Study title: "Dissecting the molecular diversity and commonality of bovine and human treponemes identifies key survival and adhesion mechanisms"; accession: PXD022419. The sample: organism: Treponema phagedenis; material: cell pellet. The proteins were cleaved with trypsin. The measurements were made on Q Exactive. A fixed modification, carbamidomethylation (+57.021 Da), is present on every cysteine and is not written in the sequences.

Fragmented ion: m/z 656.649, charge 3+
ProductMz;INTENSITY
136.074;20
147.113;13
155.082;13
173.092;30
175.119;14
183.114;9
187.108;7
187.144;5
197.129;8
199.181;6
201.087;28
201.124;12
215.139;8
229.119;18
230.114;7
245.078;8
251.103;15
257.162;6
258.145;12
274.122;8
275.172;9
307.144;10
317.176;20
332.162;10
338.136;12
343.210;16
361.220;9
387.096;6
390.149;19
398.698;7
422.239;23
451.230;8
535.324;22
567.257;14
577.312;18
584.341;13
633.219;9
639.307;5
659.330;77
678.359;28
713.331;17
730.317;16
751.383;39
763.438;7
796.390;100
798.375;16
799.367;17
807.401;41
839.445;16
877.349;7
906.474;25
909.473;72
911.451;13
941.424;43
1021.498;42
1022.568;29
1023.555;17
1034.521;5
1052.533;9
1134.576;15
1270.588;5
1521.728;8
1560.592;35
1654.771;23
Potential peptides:
1) AELDEDCLLLHGQMPAR 99%
Mods: only the fixed ones
Molecular formula: C82H134N24O28S2
Intensity explained: 31%
Bond coverage: 7 of 16
Residues the ladder does not order: A1-E2, D4-L9, G12-M14, P15-A16
Peak labels:
y1+ +R 175.119
y3+ +PA 343.210
y6+ +GQM 659.330
y7+ +H 796.390
y7++ 398.698
y8+ +L 909.473
y14+ 1654.771
b2+ +AE 201.087
y13-H2O+ 1521.728
a2+ 173.092